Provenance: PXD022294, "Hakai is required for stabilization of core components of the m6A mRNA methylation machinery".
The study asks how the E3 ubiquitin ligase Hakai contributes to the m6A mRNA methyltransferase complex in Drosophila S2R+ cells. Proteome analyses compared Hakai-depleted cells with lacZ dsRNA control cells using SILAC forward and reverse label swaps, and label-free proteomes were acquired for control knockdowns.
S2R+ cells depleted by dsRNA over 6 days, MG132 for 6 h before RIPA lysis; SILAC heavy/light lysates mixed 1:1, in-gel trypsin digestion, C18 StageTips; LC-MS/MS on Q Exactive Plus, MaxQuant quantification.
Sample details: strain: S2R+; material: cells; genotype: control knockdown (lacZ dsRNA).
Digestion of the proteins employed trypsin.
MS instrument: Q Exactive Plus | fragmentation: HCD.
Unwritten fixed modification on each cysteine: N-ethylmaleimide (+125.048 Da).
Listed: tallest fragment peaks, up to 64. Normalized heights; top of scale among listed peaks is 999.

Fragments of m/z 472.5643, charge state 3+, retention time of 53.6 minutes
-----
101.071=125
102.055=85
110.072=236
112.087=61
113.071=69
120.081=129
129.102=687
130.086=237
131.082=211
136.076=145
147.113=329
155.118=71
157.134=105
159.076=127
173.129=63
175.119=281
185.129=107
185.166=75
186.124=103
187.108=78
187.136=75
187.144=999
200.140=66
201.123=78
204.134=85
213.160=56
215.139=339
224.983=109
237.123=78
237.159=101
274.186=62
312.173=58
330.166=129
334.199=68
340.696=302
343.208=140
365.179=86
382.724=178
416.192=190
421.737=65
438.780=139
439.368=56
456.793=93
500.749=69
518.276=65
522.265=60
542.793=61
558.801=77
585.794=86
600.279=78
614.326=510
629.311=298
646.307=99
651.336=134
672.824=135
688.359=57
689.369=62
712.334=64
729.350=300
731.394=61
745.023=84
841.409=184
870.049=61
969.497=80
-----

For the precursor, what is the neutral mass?
From (m/z − 1.00728) × 3 we get 1414.671 Da.

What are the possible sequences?
1. ASSSNKGPYEFTK (confident, 99%)

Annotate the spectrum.
m/z 129.102: y_1-H2O
m/z 147.113: y_1
m/z 729.350: b_8
m/z 629.311: y_11 2+
m/z 130.086: y_1-NH3
m/z 131.082: a_2
m/z 841.409: y_7
m/z 136.076: immonium Y
m/z 672.824: y_12 2+
m/z 120.081: immonium F
m/z 159.076: b_2
m/z 585.794: y_10 2+
m/z 365.179: b_8 2+
m/z 102.055: immonium E
m/z 969.497: y_8